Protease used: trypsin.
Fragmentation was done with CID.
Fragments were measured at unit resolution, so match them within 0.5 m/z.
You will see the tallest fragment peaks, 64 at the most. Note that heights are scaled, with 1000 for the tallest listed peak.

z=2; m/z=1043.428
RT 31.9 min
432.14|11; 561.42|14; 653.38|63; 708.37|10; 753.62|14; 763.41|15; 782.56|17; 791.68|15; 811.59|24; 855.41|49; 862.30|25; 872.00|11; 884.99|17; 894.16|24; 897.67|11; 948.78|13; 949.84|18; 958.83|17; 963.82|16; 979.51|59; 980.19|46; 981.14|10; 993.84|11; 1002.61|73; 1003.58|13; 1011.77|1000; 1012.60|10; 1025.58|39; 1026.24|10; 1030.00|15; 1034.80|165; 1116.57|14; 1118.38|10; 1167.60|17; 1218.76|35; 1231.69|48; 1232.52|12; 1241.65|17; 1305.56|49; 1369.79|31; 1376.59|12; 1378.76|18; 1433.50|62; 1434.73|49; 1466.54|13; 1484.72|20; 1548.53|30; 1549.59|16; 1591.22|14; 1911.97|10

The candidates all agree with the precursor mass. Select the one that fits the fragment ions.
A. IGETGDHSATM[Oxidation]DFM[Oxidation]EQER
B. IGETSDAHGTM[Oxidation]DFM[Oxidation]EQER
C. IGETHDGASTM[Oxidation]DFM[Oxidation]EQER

C, namely IGETHDGASTM[Oxidation]DFM[Oxidation]EQER. b and y ion matches: 13 for A, 13 for B and 17 for C.

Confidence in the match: secure
Peak identities: 653.38: b6, 708.37: y5, 855.41: y6, 894.16: y15++, 1034.80: precursor-H2O++, 1116.57: b11, 1218.76: y9, 1231.69: b12, 1232.52: b12 isotope, 1305.56: y10, 1433.50: y12, 1548.53: y13, 1549.59: y13 isotope